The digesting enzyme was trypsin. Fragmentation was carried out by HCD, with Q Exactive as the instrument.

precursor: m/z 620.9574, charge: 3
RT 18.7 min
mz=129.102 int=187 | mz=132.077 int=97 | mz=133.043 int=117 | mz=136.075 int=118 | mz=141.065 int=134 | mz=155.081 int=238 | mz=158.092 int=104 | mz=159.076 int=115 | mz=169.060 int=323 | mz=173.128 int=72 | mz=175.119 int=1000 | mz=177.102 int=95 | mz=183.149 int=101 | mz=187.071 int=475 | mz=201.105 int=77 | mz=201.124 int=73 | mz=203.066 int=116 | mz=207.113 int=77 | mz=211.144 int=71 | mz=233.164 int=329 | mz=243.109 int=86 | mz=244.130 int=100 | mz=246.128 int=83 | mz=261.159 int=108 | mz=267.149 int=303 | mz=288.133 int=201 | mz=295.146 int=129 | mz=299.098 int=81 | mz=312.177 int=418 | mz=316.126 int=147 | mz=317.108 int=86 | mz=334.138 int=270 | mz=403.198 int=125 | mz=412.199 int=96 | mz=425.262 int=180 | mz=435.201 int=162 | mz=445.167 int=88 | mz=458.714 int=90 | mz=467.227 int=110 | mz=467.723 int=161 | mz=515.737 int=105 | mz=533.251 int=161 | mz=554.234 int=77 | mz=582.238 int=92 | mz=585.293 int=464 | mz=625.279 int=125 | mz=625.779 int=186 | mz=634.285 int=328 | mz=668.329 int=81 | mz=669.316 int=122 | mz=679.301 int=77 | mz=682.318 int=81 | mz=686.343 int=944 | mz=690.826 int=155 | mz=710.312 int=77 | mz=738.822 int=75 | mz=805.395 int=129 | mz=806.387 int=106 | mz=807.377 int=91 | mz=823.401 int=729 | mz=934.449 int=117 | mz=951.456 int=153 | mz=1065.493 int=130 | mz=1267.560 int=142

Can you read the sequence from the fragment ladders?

The precursor's neutral mass is 1859.850 Da, given m/z 620.9574 and charge 3+.

We read the y series from the C-terminus, starting from water plus a proton (19.018):
y1 175.119: +156.101 = R
y2 312.177: +137.058 = H
y3 425.262: +113.085 = L/I
y4 585.293: +160.031 = C(+57.02)
y5 686.343: +101.050 = T
y6 823.401: +137.058 = H
y7 951.456: +128.055 = Q
y8 1065.493: +114.037 = N
y10 1267.560: +202.067 = a gap that fits A + M, or D + S (order open)
Step from the final y ion to the whole peptide (MH+): 593.30 = an unassigned stretch

We read the b series from the N-terminus, starting from a proton (1.007):
b(n) 187.071: +186.064 = a gap that fits W, or A + D, or E + G (order open)
b(n) 334.138: +147.067 = F

The complement of y 1267.560 lies 260.17 from b 334.138: a gap that fits F + L/I (order open)

That gives (186.064 Da)F(260.17 Da)(202.067 Da)NQHTC(+57.02)LHR; these steps do not settle the rest. Leu and Ile weigh the same, so both are written L.

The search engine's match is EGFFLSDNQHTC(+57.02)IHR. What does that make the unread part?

186.064 = EG (calculated 186.064)
260.17 = FL (calculated 260.152)
202.067 = SD (calculated 202.059)
The whole peptide comes to 1859.837 Da, against 1859.850 measured.

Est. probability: 99%
Fragment assignments:
| m/z | ion |
|---|---|
| 175.119 | y1 |
| 686.343 | y5 |
| 823.401 | y6 |
| 187.071 | b2 |
| 585.293 | y4 |
| 312.177 | y2 |
| 233.164 | int(FL-CO) |
| 634.285 | y10++ |
| 169.060 | b2-H2O |
| 334.138 | b3 |
| 625.779 | y10-H2O++ iso1 |
| 425.262 | y3 |
| 467.723 | y7-NH3++ |
| 533.251 | y8++ |
| 690.826 | y11++ |
| 951.456 | y7 |
| 316.126 | b3-H2O |
| 1267.560 | y10 |
| 1065.493 | y8 |
| 805.395 | y6-H2O |
| 295.146 | y2-NH3 |
| 625.279 | y10-H2O++ |
| 403.198 | y6-H2O++ |
| 669.316 | y5-NH3 |
| 133.043 | imm(C(cam)) |
| 203.066 | int(SD) |
| 159.076 | a2 |
| 467.227 | y7-H2O++ |
| 261.159 | int(FL) |
| 158.092 | y1-NH3 |
| 412.199 | y6++ |
| 445.167 | int(SDNQ) |
| 317.108 | int(SDN) |
| 243.109 | int(NQ) |
| 299.098 | int(SDN-H2O) |
| 682.318 | y11-NH3++ |
| 668.329 | y5-H2O |
| 201.124 | int(LS) |
| 173.128 | int(LS-CO) |